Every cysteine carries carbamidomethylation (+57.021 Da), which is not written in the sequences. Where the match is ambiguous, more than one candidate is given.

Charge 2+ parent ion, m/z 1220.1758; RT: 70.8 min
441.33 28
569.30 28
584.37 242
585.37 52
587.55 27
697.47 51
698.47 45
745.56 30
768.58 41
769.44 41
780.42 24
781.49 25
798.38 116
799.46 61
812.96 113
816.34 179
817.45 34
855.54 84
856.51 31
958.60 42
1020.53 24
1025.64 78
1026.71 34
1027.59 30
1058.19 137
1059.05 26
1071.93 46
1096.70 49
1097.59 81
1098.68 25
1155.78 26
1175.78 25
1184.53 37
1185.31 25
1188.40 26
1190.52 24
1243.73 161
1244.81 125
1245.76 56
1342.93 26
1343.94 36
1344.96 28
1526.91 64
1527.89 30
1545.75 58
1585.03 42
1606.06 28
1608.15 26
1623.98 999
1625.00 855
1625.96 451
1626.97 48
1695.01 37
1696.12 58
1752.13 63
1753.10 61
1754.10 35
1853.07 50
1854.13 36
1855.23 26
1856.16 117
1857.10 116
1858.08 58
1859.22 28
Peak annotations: y5 at 584.37, y6 +L at 697.47, y7 +A at 768.58, y8 +S at 855.54, y10 +GL at 1025.64, y11 +A at 1096.70, y12 +F at 1243.73, y13 +V at 1342.93, y15 +PS at 1526.91, y16 +P at 1623.98, y16(2+) at 812.96, y17 +A at 1695.01, y18 +G at 1752.13, y19 +T at 1853.07, b8 at 745.56, b9 +A at 816.34, b12 +PPS at 1097.59, b20 at 1856.16, y16-H2O at 1606.06, b6-H2O at 569.30, b9-H2O at 798.38, y5 M+1 at 585.37, b9 M+1 at 817.45, y8 M+1 at 856.51, y10 M+1 at 1026.71, b12 M+1 at 1098.68, y12 M+1 at 1244.81, y15 M+1 at 1527.89, y16 M+1 at 1625.00, y18 M+1 at 1753.10, y19 M+1 at 1854.13, b20 M+1 at 1857.10
First choice: APIFSATGAPPSVFAGLSALPAQLR
Confidence: 90%
PTMs: none; Formula: C113H179N29O31; Monoisotopic mass: 2438.3322 Da; Precursor mass error: +2.0 ppm; Bond coverage: 13 of 24; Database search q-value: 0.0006; Protein's organism: Pseudomonas putida; Measured neutral mass: 2438.337 Da; Order not fixed by the main ion series: A1-A6, P11-S12, G16-L17, P21-R25

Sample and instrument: The material is from Pseudomonas putida KT2440. Conditions of this sample: strain: KT2440; material: PHA granules; medium: M63 nitrogen-limited minimal medium with 15 mM sodium octanoate; time: 24 hours; extract: sucrose gradient granule isolation. The proteins underwent trypsin digestion. Instrument used: LTQ Orbitrap Velos. Fragmentation used: CID. The fragment scans are low resolution (about ±0.5 m/z).